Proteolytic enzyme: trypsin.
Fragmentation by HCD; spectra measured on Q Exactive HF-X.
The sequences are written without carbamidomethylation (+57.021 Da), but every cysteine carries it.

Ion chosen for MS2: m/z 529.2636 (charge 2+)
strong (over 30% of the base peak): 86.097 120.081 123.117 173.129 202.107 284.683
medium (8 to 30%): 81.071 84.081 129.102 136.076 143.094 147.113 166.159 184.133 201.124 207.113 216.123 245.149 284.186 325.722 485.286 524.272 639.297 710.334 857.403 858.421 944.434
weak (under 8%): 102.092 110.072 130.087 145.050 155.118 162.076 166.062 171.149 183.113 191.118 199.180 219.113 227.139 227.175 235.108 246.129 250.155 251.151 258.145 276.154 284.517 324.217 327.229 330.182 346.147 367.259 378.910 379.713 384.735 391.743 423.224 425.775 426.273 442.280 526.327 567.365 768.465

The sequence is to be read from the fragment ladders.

A neutral mass of 1056.513 Da follows from the precursor at m/z 529.2636 with charge 2+.

Starting from water plus a proton (19.018), the y series reads from the C-terminus:
y1 147.113: +128.095 = K
y2 276.154: +129.041 = E
y3 423.224: +147.070 = F
y4 524.272: +101.048 = T
y5 639.297: +115.025 = D
y6 710.334: +71.037 = A
y7 857.403: +147.069 = F
y8 944.434: +87.031 = S
From the last y ion up to MH+: 113.09 = L/I

The match is LSFADTFEK (calculated mass 1056.513 Da). The steps do not tell L from I, so the letters chosen there are not shown by the ladders.

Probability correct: 99%
Annotated peaks: imm L/I 86.10 | imm F 120.08 | a2 173.13 | b2 201.12 | y7 857.40 | y6 710.33 | y8 944.43 | imm K-NH3 84.08 | y5 639.30 | y4 524.27 | y1 147.11 | y1-H2O 129.10 | int(SF-CO) 207.11 | y2 276.15 | y3 423.22 | int(FA-CO) 191.12 | y1-NH3 130.09 | y2-H2O 258.15 | int(FA) 219.11 | b3-H2O 330.18 | int(SF) 235.11 | b2-H2O 183.11